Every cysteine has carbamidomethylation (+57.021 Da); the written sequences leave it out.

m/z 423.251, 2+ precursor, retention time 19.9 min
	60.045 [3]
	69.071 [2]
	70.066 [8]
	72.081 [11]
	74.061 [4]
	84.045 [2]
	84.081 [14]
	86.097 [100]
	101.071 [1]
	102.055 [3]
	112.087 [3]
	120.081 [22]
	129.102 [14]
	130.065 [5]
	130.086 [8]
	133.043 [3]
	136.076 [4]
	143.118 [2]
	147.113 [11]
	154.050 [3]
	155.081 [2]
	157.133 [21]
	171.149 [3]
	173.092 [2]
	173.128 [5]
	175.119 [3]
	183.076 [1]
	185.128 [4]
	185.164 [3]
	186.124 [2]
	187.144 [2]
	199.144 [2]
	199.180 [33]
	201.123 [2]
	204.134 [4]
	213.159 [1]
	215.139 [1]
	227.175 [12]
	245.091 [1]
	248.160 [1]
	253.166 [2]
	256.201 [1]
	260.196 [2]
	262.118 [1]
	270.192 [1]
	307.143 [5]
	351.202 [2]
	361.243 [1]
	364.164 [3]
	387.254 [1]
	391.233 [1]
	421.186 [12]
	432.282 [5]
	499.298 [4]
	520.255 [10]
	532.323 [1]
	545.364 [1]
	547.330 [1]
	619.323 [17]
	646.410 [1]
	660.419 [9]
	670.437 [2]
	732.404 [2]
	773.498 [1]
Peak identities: immonium V = 72.081 | immonium K-NH3 = 84.081 | immonium L/I = 86.097 | y1-H2O = 129.102 | y1-NH3 = 130.086 | immonium C(cam) = 133.043 | y1 = 147.113 | int(VV-CO) = 171.149 | int(IV-CO) = 185.164 | y2-H2O = 186.124 | int(VV) = 199.144 | a2 = 199.180 | y2 = 204.134 | int(IV) = 213.159 | b2 = 227.175 | y3 = 364.164 | y4 = 421.186 | y5 = 520.255 | y6 = 619.323 | y7 = 732.404
Suggested sequence: IIVVGCGK (0.99)
Molecular formula: C37H68N10O10S
Explained intensity: 64%
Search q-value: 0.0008
Source protein: Trk system potassium uptake protein TrkA (Cthe_3183, A3DK99)
Protein's organism: Acetivibrio thermocellus
Measured neutral mass: 844.487 Da

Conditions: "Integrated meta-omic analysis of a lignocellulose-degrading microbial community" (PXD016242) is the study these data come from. Sample details: organism: SEM1b microbial consortium (Ruminiclostridium thermocellum, Coprothermobacter proteolyticus, Methanothermobacter thermautotrophicus and others); material: cells from culture; medium: spruce cellulose medium; time: 23 h. Proteins were digested with trypsin. Run on Q Exactive, fragmented with HCD.